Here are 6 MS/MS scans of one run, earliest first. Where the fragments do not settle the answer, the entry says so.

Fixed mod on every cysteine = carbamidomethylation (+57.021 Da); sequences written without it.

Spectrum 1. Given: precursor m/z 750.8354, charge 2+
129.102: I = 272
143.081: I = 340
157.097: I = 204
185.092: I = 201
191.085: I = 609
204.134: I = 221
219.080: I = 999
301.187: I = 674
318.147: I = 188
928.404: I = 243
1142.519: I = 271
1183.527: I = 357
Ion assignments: 129.10 -> y1-18, 157.10 -> internal-VG, 191.09 -> a2, 204.13 -> y2, 219.08 -> b2, 301.19 -> y3, 318.15 -> b3, 1183.53 -> y12
Rank 1: SMVGSDSSATNYPGK
Reliability: 0.90
Mods: none
Bond coverage: 4 of 14

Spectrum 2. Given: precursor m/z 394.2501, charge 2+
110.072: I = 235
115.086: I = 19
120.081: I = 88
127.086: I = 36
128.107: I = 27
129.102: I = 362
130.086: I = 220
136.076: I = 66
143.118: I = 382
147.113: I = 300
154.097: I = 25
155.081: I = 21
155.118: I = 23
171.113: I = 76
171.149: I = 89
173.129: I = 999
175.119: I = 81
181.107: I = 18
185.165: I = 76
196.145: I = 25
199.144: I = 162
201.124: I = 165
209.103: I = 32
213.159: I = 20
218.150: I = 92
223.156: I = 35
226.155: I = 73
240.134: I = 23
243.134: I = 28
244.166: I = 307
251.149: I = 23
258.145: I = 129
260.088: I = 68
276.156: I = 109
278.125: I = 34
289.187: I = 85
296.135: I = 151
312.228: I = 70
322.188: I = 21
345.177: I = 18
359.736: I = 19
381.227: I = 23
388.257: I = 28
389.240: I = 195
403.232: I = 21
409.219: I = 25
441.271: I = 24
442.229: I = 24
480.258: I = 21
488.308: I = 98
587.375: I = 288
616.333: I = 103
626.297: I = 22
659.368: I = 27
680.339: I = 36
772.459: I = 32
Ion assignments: 129.10 -> y1-18, 130.09 -> y1-17, 147.11 -> y1, 171.15 -> internal-VV-28, 173.13 -> a2, 185.17 -> internal-VL-28, 199.14 -> internal-VV, 201.12 -> b2, 213.16 -> internal-VL, 243.13 -> internal-LE, 258.15 -> y2-18, 276.16 -> y2, 312.23 -> internal-VVL, 389.24 -> y3, 441.27 -> internal-VVLE, 488.31 -> y4, 587.38 -> y5
Rank 1: TVVVLEK
Reliability: 0.99
Mods: none
Bond coverage: 5 of 6

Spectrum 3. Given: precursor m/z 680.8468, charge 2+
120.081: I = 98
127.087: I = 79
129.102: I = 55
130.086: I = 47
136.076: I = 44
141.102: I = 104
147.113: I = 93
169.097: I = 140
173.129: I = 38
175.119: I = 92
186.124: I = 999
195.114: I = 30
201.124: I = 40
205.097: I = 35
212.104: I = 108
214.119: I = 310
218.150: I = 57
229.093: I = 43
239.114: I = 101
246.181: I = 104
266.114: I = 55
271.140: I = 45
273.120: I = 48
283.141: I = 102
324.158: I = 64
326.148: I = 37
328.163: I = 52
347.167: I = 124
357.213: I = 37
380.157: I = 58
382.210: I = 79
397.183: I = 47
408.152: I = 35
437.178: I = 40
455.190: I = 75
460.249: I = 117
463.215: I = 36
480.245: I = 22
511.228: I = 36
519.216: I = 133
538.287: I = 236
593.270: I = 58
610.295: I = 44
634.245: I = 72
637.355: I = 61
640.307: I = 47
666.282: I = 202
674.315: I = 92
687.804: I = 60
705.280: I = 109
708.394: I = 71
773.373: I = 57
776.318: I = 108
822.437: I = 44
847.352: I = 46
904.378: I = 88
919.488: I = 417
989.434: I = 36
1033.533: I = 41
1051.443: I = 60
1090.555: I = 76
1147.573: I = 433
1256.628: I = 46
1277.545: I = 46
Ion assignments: 129.10 -> y1-18, 130.09 -> y1-17, 136.08 -> imm(Y), 147.11 -> y1, 186.12 -> a2, 212.10 -> internal-NP, 214.12 -> b2, 229.09 -> internal-GGN, 246.18 -> y2, 271.14 -> b3, 283.14 -> internal-PNA, 326.15 -> internal-NPN, 328.16 -> b4, 357.21 -> y3-18, 382.21 -> internal-PNAV, 397.18 -> internal-NPNA, 460.25 -> y8^2, 538.29 -> y4, 637.36 -> y5, 674.32 -> internal-PNAVYE, 708.39 -> y6, 822.44 -> y7, 919.49 -> y8, 1033.53 -> y9, 1090.56 -> y10, 1147.57 -> y11
Rank 1: NVGGNPNAVYEVK
Reliability: 0.99
Mods: none
Bond coverage: 10 of 12

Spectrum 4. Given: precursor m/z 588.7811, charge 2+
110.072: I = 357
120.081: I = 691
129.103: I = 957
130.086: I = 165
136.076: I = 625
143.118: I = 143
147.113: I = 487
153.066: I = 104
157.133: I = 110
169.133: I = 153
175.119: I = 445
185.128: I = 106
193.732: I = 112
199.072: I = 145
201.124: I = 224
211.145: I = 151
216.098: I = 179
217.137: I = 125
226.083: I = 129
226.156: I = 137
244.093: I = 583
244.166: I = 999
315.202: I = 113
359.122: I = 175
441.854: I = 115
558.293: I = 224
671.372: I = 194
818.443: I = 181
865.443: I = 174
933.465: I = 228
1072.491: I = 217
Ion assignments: 120.08 -> imm(F), 129.10 -> y1-18, 130.09 -> y1-17, 147.11 -> y1, 216.10 -> a2, 226.08 -> b2-18, 226.16 -> y2-18, 244.09 -> b2, 244.17 -> y2, 315.20 -> y3, 359.12 -> b3, 558.29 -> y5, 671.37 -> y6, 818.44 -> y7, 933.47 -> y8
Rank 1: NEDFINEAPK
Reliability: 0.99
Mods: none
Bond coverage: 7 of 9

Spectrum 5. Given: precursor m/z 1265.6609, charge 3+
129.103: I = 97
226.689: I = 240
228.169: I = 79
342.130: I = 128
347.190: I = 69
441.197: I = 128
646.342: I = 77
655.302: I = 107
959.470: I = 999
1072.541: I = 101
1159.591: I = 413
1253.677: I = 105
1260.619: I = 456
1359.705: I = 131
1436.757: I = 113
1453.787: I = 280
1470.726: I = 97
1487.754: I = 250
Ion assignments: 129.10 -> y1-18, 228.17 -> b2, 342.13 -> internal-PDE, 347.19 -> y3, 441.20 -> internal-PDEV, 646.34 -> y6, 959.47 -> y9, 1072.54 -> y10, 1159.59 -> y11, 1253.68 -> b12, 1260.62 -> y12, 1359.71 -> y13, 1436.76 -> b14-17, 1453.79 -> b14, 1470.73 -> y14-17, 1487.75 -> y14
Rank 1: VKPEEAVQATLSSLPDEVVDTVQVTSLPSEDALAEK
Reliability: 0.90
Mods: none
Bond coverage: 11 of 35

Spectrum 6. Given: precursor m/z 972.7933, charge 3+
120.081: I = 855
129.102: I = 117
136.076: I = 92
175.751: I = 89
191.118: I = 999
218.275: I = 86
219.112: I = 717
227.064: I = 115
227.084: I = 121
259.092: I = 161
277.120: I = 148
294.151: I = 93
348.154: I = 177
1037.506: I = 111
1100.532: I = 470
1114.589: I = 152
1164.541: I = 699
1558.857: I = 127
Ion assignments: 120.08 -> imm(F), 129.10 -> y1-18, 136.08 -> imm(Y), 191.12 -> a2, 219.11 -> b2, 259.09 -> internal-EE, 277.12 -> y2-17, 294.15 -> y2, 348.15 -> b3, 1100.53 -> y10-64, 1164.54 -> y10
Rank 1: AFEEYGFFQIINHGVPVDLMDEAM[Oxidation]K
Reliability: 0.35
Other possibilities: AFEEYGFFQIINHGVPVDLM[Oxidation]DEAMK (prob. 0.25)
The doubt is over which residue is modified.

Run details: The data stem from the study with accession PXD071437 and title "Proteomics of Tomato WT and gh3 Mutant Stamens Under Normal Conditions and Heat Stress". Sample source (organism): Solanum lycopersicum. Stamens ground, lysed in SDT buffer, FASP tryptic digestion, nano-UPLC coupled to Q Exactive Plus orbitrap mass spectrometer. The sample: strain: Micro-Tom; material: stamens from 10 mm floral buds. The digest was prepared with trypsin.